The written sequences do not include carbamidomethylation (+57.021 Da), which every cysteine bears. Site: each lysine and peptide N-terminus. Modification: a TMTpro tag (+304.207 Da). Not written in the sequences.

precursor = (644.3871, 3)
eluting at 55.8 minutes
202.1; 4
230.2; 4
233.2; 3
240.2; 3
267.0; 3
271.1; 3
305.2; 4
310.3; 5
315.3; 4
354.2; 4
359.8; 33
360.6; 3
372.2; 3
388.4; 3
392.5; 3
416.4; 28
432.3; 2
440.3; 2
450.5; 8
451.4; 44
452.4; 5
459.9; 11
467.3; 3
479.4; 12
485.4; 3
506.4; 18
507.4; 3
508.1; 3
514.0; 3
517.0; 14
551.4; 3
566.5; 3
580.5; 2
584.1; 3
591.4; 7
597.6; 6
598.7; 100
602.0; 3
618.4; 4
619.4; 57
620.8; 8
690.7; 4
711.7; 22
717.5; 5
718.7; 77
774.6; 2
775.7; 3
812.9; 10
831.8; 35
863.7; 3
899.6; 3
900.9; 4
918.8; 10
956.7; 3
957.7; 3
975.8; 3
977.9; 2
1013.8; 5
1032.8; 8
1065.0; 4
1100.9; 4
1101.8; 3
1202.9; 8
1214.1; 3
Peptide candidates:
1. SNIVLSGGSTLFK: 0.99
Modifications: only the fixed ones
Molecular formula: C75[13C]14H149N17[15N]4O25
Calculated mass: 1930.1385 Da
Explained intensity: 71%
Bonds covered: 12 of 12
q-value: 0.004
Measured neutral mass: 1930.139 Da
Ions assigned:
b1+	392.5
b5++	416.4
y1+	451.4
y1+ 13C	452.4
b6++	459.9
b2+	506.4
b8++	517.0
y2+	598.7
b3+	619.4
y3+	711.7
b4+	718.7
y4+	812.9
b5+	831.8
y5+	899.6
b6+	918.8
y6+	956.7
b7+	975.8
y7+	1013.8
b8+	1032.8
y8+	1100.9
b10-H2O+	1202.9
y9+	1214.1

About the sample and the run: The material is from Mus musculus. Recorded for this sample: material: cerebellum; tmt mix: wild type and Fmr1 knockout. The proteins had been digested by trypsin. Instrument: Orbitrap Eclipse, HCD. The fragment scans are low resolution (about ±0.5 m/z).